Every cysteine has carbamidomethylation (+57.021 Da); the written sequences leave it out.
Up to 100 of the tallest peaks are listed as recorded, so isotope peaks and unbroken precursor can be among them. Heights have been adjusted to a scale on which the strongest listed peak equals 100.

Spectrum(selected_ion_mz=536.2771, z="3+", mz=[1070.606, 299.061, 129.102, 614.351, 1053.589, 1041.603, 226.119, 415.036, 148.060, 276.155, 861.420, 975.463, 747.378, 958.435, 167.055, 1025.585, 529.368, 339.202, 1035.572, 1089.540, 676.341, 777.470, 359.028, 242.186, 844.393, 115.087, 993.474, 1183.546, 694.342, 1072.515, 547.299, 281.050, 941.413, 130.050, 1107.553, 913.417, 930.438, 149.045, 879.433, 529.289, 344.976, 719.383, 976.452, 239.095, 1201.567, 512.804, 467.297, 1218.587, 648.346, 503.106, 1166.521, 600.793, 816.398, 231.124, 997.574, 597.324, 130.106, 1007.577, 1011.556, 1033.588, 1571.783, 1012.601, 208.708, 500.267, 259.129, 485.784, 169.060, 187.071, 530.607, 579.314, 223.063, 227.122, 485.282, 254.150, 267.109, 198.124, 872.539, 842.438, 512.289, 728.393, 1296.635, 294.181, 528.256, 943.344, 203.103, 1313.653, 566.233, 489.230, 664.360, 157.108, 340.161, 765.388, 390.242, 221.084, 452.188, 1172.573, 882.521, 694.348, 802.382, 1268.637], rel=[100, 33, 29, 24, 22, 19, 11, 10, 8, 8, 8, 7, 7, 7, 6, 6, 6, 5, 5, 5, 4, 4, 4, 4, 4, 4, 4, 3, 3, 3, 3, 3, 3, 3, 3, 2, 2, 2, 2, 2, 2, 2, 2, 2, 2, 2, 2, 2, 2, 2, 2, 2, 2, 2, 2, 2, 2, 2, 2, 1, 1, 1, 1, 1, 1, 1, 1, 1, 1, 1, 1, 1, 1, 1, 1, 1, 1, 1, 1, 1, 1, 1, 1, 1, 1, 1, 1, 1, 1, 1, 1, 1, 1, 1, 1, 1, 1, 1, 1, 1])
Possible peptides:
  EGLKHEANNPQLKE (prob. 0.99)
Modifications: none
Calculated mass: 1605.8111 Da
Error: -1.0 ppm
Matched intensity: 24%
Observed mass: 1605.809 Da
Fragment ions: 614.351 [y5]; 148.060 [y1]; 276.155 [y2]; 861.420 [b8-H2O]; 975.463 [b9-H2O]; 747.378 [b7-H2O]; 339.202 [int(PQL)]; 676.341 [b6-H2O]; 993.474 [b9]; 1072.515 [b10-H2O]; 547.299 [b5-H2O]; 130.050 [y1-H2O]; 879.433 [b8]; 976.452 [b9-NH3]; 1201.567 [b11-NH3]; 467.297 [int(PQLK)]; 1218.587 [b11]; 600.793 [b11-H2O++]; 597.324 [y5-NH3]; 500.267 [y4-NH3]; 259.129 [y2-NH3]; 169.060 [b2-H2O]; 187.071 [b2]; 530.607 [prec-NH3+++]; 842.438 [y7]; 728.393 [y6]; 1313.653 [b12-H2O]; 340.161 [int(NPQ)]; 765.388 [b7]; 452.188 [int(HEAN)]; 694.348 [b6]

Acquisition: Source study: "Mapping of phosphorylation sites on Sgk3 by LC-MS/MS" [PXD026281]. Source species: Homo sapiens. Sample details: strain: HEK 293T cells (expression host); material: purified recombinant Sgk3 protein; extract: GluC digest. The enzyme used for digestion was Glu-C. The instrument was Q Exactive. Where isotope peaks gave a fragment's charge, it was converted to its singly charged m/z.